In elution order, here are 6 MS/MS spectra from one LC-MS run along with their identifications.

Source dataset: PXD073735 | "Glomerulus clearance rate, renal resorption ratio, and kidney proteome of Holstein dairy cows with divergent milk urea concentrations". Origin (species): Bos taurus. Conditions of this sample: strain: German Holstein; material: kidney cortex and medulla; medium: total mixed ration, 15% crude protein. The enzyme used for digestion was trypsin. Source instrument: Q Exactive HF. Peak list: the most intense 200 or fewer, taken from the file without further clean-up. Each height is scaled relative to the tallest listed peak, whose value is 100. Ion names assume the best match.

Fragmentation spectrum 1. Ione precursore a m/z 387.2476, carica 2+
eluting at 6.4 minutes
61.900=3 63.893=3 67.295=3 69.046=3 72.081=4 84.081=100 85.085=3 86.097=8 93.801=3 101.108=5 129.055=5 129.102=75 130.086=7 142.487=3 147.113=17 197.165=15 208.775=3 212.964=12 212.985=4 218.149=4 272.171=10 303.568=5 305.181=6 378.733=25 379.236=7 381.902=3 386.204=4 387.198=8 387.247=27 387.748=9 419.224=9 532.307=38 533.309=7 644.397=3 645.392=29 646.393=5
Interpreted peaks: 84.081 [Imm-K-NH3], 85.085 [Imm-K-NH3 13C], 86.097 [Imm-L/I], 101.108 [a1], 129.102 [y1-H2O], 130.086 [y1-NH3], 147.113 [y1], 218.149 [y2], 305.181 [y3], 378.733 [p-NH3^2+], 379.236 [p-NH3^2+ 13C], 386.204 [INSA internal], 387.247 [p^2+], 387.748 [p^2+ 13C], 419.224 [y4], 532.307 [y5], 533.309 [y5 13C], 645.392 [y6], 646.393 [y6 13C]
Possible identities:
1. KIINSAK 99%
Bonds covered: 6 of 6

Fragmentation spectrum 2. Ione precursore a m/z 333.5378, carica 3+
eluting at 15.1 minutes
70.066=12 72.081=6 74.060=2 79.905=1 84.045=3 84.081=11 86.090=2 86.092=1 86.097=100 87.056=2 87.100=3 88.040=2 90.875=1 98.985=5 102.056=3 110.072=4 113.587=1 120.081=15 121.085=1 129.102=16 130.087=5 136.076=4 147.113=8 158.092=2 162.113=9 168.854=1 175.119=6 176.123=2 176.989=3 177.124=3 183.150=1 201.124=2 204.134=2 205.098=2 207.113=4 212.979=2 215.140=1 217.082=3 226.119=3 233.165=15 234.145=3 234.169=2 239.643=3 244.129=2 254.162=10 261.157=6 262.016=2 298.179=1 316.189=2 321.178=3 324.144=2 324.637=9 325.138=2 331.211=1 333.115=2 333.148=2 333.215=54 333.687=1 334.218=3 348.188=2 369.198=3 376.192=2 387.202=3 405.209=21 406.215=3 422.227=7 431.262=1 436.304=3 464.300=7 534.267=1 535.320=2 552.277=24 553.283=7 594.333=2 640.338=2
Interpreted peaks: 70.066 [Imm-P], 74.060 [y1^2+], 84.081 [Imm-K-NH3], 86.097 [Imm-L/I], 87.100 [Imm-L/I 13C], 129.102 [y1-H2O], 130.087 [y1-NH3], 147.113 [y1], 215.140 [LT internal], 234.145 [y2], 254.162 [b2], 316.189 [y6-NH3^2+], 321.178 [y3], 422.227 [y4], 436.304 [a4], 464.300 [b4]
Possible identities:
1. RPPILTSSK 99%
Bonds covered: 6 of 8
Protein match: MCART1 protein (MCART1, A5PJY3)

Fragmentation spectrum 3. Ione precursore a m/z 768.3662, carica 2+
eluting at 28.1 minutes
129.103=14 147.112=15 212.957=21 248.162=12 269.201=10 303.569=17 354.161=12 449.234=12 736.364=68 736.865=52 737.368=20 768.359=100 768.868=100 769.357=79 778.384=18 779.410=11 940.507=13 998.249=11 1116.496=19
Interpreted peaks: 129.103 [y1-H2O], 147.112 [y1], 248.162 [y2], 354.161 [b3], 449.234 [y4], 736.364 [p-CH4SO^2+], 736.865 [p-CH4SO^2+ 13C], 737.368 [p-CH4SO^2+ 13C2], 768.359 [p^2+], 768.868 [p^2+ 13C], 778.384 [y7]
Possible identities:
1. (pyro)-QLEM(ox)EKETVSNTK 90%
Bonds covered: 5 of 12
Protein match: Early endosome antigen 1 (EEA1, A0AAA9T7M1)

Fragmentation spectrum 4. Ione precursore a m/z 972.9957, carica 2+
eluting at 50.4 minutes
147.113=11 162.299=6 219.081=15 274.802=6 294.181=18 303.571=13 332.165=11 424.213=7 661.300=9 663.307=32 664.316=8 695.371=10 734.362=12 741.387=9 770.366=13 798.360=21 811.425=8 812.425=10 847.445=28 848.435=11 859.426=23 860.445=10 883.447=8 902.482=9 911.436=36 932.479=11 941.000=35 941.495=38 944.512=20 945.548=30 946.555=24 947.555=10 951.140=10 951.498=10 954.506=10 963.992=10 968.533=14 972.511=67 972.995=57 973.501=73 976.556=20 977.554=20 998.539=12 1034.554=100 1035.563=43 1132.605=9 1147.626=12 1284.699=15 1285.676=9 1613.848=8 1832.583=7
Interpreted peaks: 147.113 [y1], 219.081 [b2], 294.181 [y2], 332.165 [b3], 661.300 [b6], 695.371 [y6], 734.362 [b7-CH4SO], 770.366 [a7], 798.360 [b7], 847.445 [b8-CH4SO], 883.447 [a8], 911.436 [b8], 941.000 [p-CH4SO^2+], 941.495 [p-CH4SO^2+ 13C], 963.992 [p-H2O^2+], 972.995 [p^2+], 973.501 [p^2+ 13C], 1034.554 [y9], 1035.563 [y9 13C], 1147.626 [y10], 1284.699 [y11], 1613.848 [y14]
Possible identities:
1. AM(ox)LSNQHIPLESSNLFK 99%
Bonds covered: 8 of 16
Protein match: Arylacetamide deacetylase (AADAC, Q0P5B7)

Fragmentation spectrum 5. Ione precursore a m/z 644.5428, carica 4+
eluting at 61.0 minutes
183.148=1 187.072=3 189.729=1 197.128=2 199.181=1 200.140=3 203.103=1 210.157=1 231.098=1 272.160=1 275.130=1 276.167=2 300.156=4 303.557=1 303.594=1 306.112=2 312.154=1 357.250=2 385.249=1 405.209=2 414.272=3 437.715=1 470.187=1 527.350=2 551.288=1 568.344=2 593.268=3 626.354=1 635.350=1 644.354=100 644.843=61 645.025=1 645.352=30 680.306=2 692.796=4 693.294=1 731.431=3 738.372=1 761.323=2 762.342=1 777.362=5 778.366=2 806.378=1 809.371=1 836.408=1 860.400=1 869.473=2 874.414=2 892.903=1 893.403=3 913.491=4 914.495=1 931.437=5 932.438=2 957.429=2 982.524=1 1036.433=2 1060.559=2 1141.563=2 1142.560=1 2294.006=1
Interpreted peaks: 187.072 [b2], 272.160 [a3], 276.167 [y2], 300.156 [b3], 405.209 [y3], 593.268 [y5], 680.306 [y6], 692.796 [y13^2+], 693.294 [y13^2+ 13C], 777.362 [y7], 778.366 [y7 13C], 892.903 [y17^2+], 893.403 [y17^2+ 13C], 957.429 [y18-H2O^2+], 1036.433 [y10]
Possible identities:
1. GELLGC(pam)FGLTEPNHGSDPSGMETR 90%
Bonds covered: 10 of 23
Protein match: Glutaryl-CoA dehydrogenase, mitochondrial (GCDH, Q2KHZ9)

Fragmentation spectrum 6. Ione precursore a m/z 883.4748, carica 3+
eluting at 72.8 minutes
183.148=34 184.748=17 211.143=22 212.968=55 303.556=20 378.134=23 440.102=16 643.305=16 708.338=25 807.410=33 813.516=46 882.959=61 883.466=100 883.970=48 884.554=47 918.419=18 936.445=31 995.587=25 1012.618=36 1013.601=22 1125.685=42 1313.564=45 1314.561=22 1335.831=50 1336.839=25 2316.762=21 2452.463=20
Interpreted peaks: 183.148 [PL-CO internal], 211.143 [PL internal], 378.134 [ETM(ox) internal], 708.338 [b7], 807.410 [b8], 813.516 [y7], 883.466 [p^3+], 936.445 [b9], 995.587 [y9-NH3], 1012.618 [y9], 1125.685 [y10], 1313.564 [b12], 1314.561 [b12 13C], 1335.831 [y12], 1336.839 [y12 13C]
Possible identities:
1. NLHQSGAVETM(ox)EPLIQAAQLLQLK 90%
Bonds covered: 7 of 23
Protein match: Unconventional myosin-Vb (MYO5B, A0A3Q1MKF2)